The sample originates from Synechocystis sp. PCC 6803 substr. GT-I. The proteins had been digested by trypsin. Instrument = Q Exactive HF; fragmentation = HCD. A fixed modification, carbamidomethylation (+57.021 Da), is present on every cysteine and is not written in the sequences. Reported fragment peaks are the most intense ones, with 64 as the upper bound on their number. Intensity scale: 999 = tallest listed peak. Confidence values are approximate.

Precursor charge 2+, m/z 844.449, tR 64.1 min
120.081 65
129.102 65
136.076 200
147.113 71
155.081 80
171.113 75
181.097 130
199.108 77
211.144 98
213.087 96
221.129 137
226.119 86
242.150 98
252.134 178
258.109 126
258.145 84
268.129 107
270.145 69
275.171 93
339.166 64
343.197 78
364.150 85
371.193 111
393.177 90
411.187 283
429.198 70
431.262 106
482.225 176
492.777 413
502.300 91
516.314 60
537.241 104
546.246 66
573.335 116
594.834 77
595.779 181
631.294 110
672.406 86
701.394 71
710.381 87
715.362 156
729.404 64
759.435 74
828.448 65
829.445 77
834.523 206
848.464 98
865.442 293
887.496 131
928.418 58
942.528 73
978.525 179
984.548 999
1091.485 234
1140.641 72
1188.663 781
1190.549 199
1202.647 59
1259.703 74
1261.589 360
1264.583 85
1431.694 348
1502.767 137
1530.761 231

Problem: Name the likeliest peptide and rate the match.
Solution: (+42.01)-TSPTAPLISFDQLQK
Posterior probability: 99%

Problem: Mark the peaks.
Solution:
y1	147.113
y2	275.171
y4	516.314
y7	865.442
y8	978.525
y10	1188.663
y10++	594.834
y11	1259.703
y13++	729.404
b4	429.198
y1-H2O	129.102
y2-NH3	258.145
b2-H2O	213.087
b4-H2O	411.187
b5-H2O	482.225
internal PTA-H2O	252.134
internal PTA	270.145
imm F	120.081

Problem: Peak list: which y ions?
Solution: y1, y2, y4, y7, y8, y10, y11 and y13.

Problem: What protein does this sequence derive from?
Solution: ABC transporter (slr1735, P73721), residues 2 to 16.